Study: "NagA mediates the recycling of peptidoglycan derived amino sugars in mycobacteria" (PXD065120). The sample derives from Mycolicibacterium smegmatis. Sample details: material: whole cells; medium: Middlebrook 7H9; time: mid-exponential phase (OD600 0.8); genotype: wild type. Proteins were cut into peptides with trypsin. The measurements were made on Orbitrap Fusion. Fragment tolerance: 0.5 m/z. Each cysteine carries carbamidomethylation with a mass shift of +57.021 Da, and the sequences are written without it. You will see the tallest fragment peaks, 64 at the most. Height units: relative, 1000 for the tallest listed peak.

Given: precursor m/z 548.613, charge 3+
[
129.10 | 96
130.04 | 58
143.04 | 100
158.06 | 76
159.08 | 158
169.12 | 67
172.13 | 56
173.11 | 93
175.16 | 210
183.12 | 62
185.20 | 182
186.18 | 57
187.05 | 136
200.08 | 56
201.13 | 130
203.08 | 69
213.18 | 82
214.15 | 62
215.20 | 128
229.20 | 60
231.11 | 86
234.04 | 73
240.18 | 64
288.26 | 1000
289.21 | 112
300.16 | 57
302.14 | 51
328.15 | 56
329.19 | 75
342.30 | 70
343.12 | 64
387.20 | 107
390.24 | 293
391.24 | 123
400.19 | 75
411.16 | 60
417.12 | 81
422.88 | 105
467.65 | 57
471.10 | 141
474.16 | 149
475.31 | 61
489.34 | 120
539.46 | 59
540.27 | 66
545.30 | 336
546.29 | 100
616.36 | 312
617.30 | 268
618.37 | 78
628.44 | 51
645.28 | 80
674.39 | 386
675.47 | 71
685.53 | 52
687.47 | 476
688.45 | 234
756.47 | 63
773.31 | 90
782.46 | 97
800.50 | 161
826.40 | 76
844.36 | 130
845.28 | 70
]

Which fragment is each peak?
y1	175.16
a2	187.05
b2	215.20
y2	288.26
b8^2	422.88
y4	474.16
y4+i	475.31
y5	545.30
y5+i	546.29
y6	616.36
b6	645.28
y7	687.47
y7+i	688.45
b7 or y15^2	773.31
y8-H2O	782.46
y8	800.50
b8-H2O	826.40
b8	844.36
b8+i	845.28

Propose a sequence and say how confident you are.
VDTEAEQALAAAADIR
Est. probability: 0.99

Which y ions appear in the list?
y1, y2, y4, y5, y6, y7 and y8.

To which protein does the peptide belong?
Thioredoxin (trx, A0QX15), residues 55 to 70.